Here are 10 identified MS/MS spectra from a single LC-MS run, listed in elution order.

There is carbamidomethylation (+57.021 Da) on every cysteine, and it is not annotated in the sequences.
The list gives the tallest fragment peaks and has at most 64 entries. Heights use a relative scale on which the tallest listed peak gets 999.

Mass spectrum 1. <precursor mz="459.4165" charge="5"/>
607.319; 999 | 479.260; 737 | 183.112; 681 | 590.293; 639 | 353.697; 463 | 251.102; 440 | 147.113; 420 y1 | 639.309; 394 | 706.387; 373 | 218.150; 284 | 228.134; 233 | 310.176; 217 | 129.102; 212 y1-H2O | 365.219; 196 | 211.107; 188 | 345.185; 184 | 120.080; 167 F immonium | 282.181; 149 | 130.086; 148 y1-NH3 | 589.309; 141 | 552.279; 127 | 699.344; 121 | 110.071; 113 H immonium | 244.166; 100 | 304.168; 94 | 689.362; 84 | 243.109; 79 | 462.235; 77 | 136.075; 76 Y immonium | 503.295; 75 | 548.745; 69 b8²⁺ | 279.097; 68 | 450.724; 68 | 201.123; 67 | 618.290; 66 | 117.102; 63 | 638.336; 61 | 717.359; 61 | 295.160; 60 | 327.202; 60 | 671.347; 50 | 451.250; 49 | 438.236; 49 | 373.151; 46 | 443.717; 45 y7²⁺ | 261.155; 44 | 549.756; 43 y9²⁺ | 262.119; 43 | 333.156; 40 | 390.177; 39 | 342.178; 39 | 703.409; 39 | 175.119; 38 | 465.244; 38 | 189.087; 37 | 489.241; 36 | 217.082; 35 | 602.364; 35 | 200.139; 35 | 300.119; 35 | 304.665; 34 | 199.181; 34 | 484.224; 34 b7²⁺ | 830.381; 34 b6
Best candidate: RFFESYHEVPDGTQCHRK
P(correct): 0.90
Mods: only the fixed ones
Calculated monoisotopic mass: 2292.0494 Da
Bond coverage: 6 of 17
Measured neutral mass: 2292.046 Da
Order not shown by the fragments: R1-Y6, P10-D11, G12-R17

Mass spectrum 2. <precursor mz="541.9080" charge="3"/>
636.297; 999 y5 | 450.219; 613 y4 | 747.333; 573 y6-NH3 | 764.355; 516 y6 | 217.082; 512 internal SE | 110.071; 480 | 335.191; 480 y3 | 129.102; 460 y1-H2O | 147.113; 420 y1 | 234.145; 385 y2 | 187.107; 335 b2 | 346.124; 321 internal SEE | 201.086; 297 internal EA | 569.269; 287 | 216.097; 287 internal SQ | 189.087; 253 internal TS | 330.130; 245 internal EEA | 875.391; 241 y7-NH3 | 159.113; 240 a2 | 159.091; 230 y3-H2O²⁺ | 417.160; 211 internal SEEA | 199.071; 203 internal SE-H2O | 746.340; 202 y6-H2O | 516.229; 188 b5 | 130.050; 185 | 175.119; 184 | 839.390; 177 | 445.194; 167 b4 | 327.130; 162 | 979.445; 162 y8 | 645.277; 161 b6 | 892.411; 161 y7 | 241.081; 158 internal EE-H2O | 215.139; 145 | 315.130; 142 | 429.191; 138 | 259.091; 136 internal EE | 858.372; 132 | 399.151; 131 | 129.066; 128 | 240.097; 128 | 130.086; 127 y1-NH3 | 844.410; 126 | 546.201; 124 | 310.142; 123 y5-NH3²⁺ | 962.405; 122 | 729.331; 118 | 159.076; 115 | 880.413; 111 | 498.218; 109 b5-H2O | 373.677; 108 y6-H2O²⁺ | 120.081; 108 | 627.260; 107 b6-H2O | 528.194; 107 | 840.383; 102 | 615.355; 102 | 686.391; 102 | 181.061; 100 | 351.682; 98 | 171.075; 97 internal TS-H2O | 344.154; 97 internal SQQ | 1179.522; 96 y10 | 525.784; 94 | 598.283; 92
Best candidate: VSEEAESQQWDTSK
P(correct): 0.99
Mods: none
Calculated monoisotopic mass: 1622.7060 Da
Bond coverage: 11 of 13
Measured neutral mass: 1622.702 Da
Order not shown by the fragments: V1-S2

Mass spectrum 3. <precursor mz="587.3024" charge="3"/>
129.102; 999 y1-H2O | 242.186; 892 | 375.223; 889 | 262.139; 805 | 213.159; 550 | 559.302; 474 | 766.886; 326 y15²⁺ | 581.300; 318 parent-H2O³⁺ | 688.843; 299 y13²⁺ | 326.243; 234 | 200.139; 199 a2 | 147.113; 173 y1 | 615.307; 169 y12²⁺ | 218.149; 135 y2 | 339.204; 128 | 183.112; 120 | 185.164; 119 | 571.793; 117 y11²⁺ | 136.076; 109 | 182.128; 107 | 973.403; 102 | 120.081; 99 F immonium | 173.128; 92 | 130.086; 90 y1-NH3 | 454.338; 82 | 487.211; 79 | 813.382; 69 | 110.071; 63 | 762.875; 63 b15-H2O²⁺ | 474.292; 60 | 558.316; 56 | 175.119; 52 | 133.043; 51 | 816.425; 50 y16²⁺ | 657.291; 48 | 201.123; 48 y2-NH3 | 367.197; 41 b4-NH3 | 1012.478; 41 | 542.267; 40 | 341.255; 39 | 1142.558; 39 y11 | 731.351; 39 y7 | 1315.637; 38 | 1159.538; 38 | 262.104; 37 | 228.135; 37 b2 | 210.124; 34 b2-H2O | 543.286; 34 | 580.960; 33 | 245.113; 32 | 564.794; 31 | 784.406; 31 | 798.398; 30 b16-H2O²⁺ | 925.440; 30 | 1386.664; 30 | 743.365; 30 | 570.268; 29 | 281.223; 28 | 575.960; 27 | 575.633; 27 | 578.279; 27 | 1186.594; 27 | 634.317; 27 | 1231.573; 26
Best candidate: QVGVFSPARSPGTEEAK
P(correct): 0.99
Mods: none
Calculated monoisotopic mass: 1758.8901 Da
Bond coverage: 8 of 16
Measured neutral mass: 1758.885 Da
Order not shown by the fragments: G3-V4, P7-S10, P11-E15

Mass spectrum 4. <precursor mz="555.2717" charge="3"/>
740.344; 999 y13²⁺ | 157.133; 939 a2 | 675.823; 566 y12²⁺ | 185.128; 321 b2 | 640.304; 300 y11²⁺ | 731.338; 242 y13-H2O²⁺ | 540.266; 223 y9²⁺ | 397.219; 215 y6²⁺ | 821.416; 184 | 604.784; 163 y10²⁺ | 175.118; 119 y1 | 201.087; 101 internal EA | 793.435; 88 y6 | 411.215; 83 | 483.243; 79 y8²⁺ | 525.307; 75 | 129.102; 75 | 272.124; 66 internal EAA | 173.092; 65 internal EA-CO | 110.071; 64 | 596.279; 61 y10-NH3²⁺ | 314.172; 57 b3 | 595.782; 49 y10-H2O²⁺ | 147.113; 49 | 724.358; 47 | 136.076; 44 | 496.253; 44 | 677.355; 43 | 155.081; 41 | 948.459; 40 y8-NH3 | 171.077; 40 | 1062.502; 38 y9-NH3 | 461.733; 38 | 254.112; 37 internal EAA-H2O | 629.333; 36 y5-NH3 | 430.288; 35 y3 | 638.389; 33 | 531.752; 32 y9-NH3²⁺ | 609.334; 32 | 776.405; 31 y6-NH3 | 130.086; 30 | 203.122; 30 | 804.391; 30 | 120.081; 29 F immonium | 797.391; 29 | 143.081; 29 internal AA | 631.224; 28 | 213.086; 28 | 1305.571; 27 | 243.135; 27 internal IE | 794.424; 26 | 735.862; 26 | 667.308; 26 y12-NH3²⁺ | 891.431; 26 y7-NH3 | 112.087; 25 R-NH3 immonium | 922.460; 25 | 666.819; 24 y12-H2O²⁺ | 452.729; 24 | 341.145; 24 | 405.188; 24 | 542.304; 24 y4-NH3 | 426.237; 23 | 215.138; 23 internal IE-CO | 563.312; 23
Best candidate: AIEAAENGDFSEVRR
P(correct): 0.99
Mods: none
Calculated monoisotopic mass: 1662.7962 Da
Bond coverage: 9 of 14
Measured neutral mass: 1662.793 Da
Order not shown by the fragments: A1-I2, G8-D9, F10-E12, V13-R14

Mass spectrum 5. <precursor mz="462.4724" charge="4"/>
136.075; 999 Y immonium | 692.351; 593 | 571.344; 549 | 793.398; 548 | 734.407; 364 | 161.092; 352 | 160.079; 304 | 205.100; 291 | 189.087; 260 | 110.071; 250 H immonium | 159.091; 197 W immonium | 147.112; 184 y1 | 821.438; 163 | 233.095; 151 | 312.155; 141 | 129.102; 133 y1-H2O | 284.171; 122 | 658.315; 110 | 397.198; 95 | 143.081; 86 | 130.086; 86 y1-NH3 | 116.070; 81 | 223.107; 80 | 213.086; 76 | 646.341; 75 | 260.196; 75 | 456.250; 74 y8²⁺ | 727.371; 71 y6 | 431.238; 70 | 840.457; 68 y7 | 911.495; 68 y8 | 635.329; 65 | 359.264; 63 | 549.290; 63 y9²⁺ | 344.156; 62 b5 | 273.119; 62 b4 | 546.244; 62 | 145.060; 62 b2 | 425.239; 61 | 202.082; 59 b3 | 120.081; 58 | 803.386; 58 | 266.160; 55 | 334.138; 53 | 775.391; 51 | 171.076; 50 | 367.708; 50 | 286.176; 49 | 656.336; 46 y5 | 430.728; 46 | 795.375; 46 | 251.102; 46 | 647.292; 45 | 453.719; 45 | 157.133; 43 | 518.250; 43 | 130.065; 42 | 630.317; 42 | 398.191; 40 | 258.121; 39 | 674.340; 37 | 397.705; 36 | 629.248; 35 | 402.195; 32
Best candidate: SGGAAQDYWALAHKEDK
P(correct): 0.99
Mods: none
Calculated monoisotopic mass: 1845.8646 Da
Bond coverage: 10 of 16
Measured neutral mass: 1845.860 Da
Order not shown by the fragments: S1-G2, Q6-Y8, H13-D16

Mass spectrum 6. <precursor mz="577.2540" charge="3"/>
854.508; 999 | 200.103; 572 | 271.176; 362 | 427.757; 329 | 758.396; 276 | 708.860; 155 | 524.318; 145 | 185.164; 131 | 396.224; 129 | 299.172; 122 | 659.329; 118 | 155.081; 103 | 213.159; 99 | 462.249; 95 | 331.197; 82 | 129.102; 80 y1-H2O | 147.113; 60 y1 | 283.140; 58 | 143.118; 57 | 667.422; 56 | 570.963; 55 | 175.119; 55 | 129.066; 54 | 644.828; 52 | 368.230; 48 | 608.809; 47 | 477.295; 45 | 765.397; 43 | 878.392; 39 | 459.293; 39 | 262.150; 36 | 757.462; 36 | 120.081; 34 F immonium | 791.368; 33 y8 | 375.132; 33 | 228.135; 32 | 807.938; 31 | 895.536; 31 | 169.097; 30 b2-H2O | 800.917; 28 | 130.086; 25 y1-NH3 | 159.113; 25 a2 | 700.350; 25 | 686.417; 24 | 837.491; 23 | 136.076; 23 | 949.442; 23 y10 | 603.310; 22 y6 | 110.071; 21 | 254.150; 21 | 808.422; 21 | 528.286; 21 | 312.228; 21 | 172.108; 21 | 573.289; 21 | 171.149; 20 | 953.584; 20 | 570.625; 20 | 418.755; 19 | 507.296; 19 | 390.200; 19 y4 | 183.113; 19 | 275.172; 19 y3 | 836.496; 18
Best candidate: VSDFGQM(ox)ASGMNVDAGK
P(correct): 0.90
Mods: oxidation on M7
Calculated monoisotopic mass: 1728.7447 Da
Bond coverage: 6 of 16
Measured neutral mass: 1728.740 Da
Order not shown by the fragments: V1-M7, A8-S9, G10-M11, N12-V13, A15-G16

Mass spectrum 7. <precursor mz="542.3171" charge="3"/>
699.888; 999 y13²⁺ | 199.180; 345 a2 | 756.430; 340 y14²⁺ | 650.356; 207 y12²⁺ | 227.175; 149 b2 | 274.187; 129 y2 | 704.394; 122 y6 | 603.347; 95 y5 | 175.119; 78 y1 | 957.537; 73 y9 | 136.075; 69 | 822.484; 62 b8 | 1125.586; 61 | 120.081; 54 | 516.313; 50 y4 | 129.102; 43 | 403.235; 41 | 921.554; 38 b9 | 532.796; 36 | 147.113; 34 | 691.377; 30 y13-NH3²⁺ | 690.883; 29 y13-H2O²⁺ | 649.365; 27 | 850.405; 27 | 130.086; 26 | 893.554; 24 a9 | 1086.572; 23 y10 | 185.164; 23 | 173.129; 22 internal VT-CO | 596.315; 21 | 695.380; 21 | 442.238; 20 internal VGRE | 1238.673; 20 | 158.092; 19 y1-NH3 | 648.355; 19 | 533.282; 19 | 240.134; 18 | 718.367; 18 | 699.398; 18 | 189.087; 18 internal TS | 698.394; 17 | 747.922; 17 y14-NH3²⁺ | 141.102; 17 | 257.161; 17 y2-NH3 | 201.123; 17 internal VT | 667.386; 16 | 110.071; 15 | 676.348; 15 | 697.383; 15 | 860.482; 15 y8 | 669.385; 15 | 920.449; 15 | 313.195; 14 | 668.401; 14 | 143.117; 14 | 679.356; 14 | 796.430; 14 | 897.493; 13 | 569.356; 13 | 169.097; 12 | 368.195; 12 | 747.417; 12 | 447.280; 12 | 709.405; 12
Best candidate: ILVGREPGVTSIEVR
P(correct): 0.99
Mods: none
Calculated monoisotopic mass: 1623.9308 Da
Bond coverage: 12 of 14
Measured neutral mass: 1623.929 Da
Order not shown by the fragments: G4-R5, I12-E13

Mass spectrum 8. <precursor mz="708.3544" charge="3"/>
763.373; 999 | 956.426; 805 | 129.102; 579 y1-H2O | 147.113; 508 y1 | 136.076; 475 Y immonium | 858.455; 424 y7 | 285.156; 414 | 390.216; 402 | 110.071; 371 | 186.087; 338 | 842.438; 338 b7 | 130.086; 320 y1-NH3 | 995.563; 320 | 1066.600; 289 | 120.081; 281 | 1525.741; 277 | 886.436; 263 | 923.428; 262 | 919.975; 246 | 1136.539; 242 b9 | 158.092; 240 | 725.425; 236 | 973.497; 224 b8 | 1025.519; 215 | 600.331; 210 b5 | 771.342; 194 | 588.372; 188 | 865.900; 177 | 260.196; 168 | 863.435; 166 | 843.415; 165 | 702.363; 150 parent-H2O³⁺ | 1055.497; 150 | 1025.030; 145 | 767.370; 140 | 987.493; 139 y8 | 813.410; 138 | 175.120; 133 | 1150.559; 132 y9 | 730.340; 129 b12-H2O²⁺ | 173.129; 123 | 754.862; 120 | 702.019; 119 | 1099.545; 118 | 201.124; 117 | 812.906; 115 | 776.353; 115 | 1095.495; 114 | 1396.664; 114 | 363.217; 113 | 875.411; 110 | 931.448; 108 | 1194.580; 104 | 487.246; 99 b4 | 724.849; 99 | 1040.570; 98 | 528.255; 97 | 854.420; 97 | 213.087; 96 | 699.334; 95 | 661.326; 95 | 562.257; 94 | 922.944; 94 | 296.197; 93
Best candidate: RAMQIIEMYEPDEELKK
P(correct): 0.90
Mods: none
Calculated monoisotopic mass: 2122.0439 Da
Bond coverage: 7 of 16
Measured neutral mass: 2122.041 Da
Order not shown by the fragments: R1-Q4, I6-E7, P11-K16

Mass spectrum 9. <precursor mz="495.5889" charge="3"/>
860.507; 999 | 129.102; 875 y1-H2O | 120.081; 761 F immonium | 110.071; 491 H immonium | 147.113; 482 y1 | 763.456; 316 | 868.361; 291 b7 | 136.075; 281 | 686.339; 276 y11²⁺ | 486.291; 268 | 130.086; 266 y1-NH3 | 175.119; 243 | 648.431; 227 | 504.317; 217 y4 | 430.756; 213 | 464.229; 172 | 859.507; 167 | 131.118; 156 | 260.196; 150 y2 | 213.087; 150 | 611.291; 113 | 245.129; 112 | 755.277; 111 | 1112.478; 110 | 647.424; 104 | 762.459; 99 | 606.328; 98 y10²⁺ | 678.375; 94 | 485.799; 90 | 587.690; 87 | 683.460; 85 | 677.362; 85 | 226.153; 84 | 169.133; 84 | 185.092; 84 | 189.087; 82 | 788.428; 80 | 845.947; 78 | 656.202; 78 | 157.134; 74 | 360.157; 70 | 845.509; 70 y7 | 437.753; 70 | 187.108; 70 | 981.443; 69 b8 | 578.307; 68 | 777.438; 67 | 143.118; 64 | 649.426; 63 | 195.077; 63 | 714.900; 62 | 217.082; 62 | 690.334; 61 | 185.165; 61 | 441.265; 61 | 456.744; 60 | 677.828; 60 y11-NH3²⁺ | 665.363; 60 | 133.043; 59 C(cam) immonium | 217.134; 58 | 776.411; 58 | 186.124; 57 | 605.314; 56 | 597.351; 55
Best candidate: LCNDHEVLPFIK
P(correct): 0.99
Mods: only the fixed ones
Calculated monoisotopic mass: 1483.7493 Da
Bond coverage: 7 of 11
Measured neutral mass: 1483.745 Da
Order not shown by the fragments: N3-H5, E6-V7, P9-F10

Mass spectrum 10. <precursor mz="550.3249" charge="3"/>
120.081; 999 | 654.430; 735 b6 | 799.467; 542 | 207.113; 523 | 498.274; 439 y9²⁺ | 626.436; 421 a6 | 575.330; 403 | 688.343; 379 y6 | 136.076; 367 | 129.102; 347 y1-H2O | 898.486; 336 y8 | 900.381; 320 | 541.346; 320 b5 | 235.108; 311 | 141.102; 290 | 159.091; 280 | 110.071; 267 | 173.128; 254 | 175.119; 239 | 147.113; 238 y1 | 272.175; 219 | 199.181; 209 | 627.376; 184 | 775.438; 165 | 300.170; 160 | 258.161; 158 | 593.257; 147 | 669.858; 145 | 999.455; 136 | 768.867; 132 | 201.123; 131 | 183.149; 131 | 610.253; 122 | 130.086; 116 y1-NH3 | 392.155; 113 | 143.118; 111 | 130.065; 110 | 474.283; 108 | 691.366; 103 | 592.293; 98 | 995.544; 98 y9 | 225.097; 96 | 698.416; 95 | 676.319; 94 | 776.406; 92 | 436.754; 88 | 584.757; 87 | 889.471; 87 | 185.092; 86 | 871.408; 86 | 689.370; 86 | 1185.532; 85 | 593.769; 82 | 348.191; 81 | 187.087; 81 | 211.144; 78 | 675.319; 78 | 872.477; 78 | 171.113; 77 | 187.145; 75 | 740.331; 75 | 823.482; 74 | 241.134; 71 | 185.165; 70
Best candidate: RTLLGLPPLPEDSIK
P(correct): 0.90
Mods: none
Calculated monoisotopic mass: 1647.9560 Da
Bond coverage: 5 of 14
Measured neutral mass: 1647.953 Da
Order not shown by the fragments: R1-G5, P8-L9, P10-I14
Likely also present: SFLIWVNEEDHTR (3+), giving y1 175.12, b2 235.11, b3 348.19, y7 900.38, y8 999.46, y9 1185.53

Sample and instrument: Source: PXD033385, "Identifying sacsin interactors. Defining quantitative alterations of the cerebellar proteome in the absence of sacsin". Species listed for the study: Homo sapiens and Mus musculus. Sample details: strain: C57BL/6; material: cerebellum; genotype: wild type; extract: whole tissue lysate (8 M urea); method: Orbitrap Exploris 480. The digestion used trypsin. Fragmented using HCD.